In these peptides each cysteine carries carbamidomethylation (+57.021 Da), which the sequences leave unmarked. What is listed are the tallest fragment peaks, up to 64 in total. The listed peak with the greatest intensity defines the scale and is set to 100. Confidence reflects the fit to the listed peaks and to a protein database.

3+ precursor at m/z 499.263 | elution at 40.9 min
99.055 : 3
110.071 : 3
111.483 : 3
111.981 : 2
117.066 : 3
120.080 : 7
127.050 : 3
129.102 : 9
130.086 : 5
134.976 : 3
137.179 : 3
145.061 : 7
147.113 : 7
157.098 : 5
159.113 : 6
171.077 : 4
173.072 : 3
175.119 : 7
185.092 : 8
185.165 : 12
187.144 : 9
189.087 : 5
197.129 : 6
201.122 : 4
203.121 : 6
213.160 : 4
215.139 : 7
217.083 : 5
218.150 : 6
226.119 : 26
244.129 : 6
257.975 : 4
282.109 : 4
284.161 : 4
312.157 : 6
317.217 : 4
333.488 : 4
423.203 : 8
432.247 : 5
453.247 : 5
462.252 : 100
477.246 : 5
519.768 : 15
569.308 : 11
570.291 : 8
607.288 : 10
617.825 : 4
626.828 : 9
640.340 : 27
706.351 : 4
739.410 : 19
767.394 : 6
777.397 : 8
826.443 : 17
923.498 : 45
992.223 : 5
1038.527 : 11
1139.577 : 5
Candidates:
1. GSVLTDPSVAHDVAK (0.99)
Molecular formula: C64H106N18O23 | Theoretical neutral mass: 1494.7678 Da | Share of listed intensity explained: 85% | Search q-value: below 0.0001 | Taxon: Toxoplasma gondii | Order not fixed by the main ion series: G1-S2
Assigned peaks:
- Imm-H, 110.071
- a2, 117.066
- b2-H2O, 127.050
- y1-H2O, 129.102
- y1-NH3, 130.086
- b2, 145.061
- y1, 147.113
- int. PS-CO, 157.098
- y3^2, 159.113
- int. PS, 185.092
- int. VL-CO, 185.165
- int. LT-CO, 187.144
- int. TD-CO, 189.087
- int. LT-H2O, 197.129
- y2-NH3, 201.122
- int. VL, 213.160
- int. LT, 215.139
- int. TD, 217.083
- y2, 218.150
- b3-H2O, 226.119
- b3, 244.129
- int. PSV, 284.161
- y6-NH3^2, 312.157
- y3, 317.217
- int. VAHD, 423.203
- y4, 432.247
- y9-H2O^2, 453.247
- y9^2, 462.252
- y10^2, 519.768
- y5, 569.308
- y11^2, 570.291
- int. PSVAHD, 607.288
- y12-H2O^2, 617.825
- y12^2, 626.828
- y6, 640.340
- y7, 739.410
- y8, 826.443
- y9, 923.498
- y10, 1038.527
- y11, 1139.577

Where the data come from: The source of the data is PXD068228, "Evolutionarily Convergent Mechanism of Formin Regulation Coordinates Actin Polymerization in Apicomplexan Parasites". Sample organism: Toxoplasma gondii ME49. The sample: strain: ME49; extract: in-gel tryptic digest. Cleaved with trypsin. The instrument in this experiment was Orbitrap Eclipse.